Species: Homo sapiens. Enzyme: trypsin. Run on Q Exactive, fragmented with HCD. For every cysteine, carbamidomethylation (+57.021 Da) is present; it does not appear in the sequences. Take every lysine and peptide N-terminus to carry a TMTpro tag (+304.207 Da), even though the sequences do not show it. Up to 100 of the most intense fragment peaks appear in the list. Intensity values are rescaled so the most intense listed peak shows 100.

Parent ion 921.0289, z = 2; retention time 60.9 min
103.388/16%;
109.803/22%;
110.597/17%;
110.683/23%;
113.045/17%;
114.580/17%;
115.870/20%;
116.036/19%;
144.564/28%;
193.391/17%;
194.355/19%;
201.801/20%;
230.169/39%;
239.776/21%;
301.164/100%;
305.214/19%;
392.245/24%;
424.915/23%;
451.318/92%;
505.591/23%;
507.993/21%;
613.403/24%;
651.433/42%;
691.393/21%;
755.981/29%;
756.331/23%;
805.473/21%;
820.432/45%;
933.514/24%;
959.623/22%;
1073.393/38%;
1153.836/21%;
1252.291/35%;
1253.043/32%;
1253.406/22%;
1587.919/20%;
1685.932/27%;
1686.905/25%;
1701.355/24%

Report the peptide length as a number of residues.
Peptide length = 11 residues.

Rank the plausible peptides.
SLGEEIQESLK
Posterior probability: 99%
Alternatives: none found

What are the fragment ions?
cleaved tag = 305.214; b1 = 392.245; y1 = 451.318; y3 = 651.433; b4 = 691.393; b5 = 820.432; b6 = 933.514

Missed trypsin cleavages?
Missed cleavages: none.

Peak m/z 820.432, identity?
At m/z 820.432: b5, corresponding to the first 5 residues (SLGEE), charge 1+.